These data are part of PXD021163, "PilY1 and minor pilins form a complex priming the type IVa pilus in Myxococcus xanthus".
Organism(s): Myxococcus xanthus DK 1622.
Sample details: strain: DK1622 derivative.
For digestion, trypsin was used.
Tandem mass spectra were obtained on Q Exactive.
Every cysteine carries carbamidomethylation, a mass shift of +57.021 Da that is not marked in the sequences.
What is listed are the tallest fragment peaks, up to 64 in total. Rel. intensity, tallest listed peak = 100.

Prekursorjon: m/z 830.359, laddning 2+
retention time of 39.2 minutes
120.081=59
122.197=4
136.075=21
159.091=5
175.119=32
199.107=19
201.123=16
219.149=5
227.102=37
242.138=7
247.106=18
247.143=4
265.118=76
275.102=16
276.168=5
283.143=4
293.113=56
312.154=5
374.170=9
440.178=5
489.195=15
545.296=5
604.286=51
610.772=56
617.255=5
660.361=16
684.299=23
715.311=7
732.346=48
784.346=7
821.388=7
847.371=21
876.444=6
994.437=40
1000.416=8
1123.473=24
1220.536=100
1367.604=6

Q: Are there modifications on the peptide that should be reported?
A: Nope.

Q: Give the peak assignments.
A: imm F (120.081), imm Y (136.075), y1 (175.119), int PE-CO (199.107), int PE (227.102), a2 (265.118), b2-H2O (275.102), y2 (276.168), b2 (293.113), int FPE (374.170), b3 (440.178), int PEFD (489.195), y5 (604.286), y10(2+) (610.772), int PEFDQ (617.255), y6 (732.346), y7 (847.371), y8 (994.437), y10 (1220.536), y11 (1367.604)

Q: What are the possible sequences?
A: EYFPEFDQPCATR
Certainty: high
Next best: n/a